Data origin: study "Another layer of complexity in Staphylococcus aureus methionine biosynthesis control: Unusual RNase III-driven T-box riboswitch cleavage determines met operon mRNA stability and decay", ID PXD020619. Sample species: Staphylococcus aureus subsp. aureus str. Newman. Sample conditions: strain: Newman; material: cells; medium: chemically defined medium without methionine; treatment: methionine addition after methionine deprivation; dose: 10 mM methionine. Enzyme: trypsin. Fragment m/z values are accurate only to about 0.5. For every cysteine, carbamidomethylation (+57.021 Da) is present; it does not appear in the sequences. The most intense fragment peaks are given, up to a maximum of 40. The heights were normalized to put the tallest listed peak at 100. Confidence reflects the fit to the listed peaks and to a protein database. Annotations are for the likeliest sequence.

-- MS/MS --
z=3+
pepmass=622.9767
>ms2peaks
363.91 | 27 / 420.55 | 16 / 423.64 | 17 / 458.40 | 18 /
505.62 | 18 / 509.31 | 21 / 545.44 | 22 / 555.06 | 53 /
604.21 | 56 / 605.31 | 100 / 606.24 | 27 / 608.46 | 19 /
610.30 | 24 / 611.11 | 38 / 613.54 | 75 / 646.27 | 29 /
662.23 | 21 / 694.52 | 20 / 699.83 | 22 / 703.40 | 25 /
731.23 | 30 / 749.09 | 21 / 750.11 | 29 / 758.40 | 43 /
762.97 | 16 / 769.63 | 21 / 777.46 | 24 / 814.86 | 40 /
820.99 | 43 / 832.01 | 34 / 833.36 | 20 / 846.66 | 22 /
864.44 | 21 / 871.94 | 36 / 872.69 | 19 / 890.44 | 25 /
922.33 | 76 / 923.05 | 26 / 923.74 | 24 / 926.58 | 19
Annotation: 458.40 is y4; 545.44 is y5; 611.11 is b11++; 646.27 is y6; 662.23 is b6; 703.40 is y13++; 777.46 is y7; 864.44 is y8; 890.44 is b8
Peptide matches:
  DAFQEADILSMTSPITK, probability 99%
PTMs: none
Molecular formula: C81H131N19O29S
Theoretical neutral mass: 1865.9081 Da
Bond coverage: 8 of 16
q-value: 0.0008
From protein: Acetolactate synthase (ilvB, A0A0H3K9N7)
Residues: 141-157
Protein's organism: Staphylococcus aureus
Precursor neutral mass: 1865.908 Da